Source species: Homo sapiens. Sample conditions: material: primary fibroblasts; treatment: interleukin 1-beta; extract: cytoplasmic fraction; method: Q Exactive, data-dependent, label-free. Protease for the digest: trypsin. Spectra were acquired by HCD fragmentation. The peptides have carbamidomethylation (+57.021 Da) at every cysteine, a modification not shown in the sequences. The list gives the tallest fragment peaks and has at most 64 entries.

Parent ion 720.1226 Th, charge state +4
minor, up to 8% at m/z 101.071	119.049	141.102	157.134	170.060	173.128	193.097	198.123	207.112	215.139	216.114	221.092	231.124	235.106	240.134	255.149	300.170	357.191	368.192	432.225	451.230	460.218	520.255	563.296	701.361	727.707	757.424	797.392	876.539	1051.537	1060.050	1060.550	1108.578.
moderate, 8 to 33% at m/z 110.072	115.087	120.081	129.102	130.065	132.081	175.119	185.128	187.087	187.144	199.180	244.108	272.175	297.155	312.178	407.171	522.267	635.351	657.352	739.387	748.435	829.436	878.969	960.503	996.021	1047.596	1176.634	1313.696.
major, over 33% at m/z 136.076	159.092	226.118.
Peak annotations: 101.071 imm. Q, 110.072 imm. H, 120.081 imm. F, 136.076 imm. Y, 157.134 int. LA-CO, 159.092 imm. W, 175.119 y1, 185.128 int. LA, 193.097 a2, 207.112 int. AY-CO, 216.114 int. GW-CO, 221.092 b2, 226.118 y3++, 235.106 int. AY, 240.134 int. AAP, 244.108 int. GW, 272.175 int. WL-CO, 297.155 int. APQ, 300.170 int. WL, 357.191 int. GWL, 368.192 int. AAPQ, 407.171 b3, 451.230 y3, 460.218 int. PQAY, 520.255 b4, 522.267 y4, 635.351 y5, 657.352 y11++, 739.387 y19+++, 748.435 y6, 829.436 y14++, 878.969 y15++, 960.503 y16++, 996.021 y17++, 1047.596 y9, 1051.537 y18-NH3++, 1060.050 y18++, 1060.550 y18++ iso1, 1108.578 y19++, 1176.634 y10, 1313.696 y11
Suggested sequence: YGWLAAPQAYVSEKHEGNKIIAFER, 0.99
Mods: none; Calculated monoisotopic mass: 2876.4610 Da; Precursor error: +0.1 ppm; Explained intensity: 76%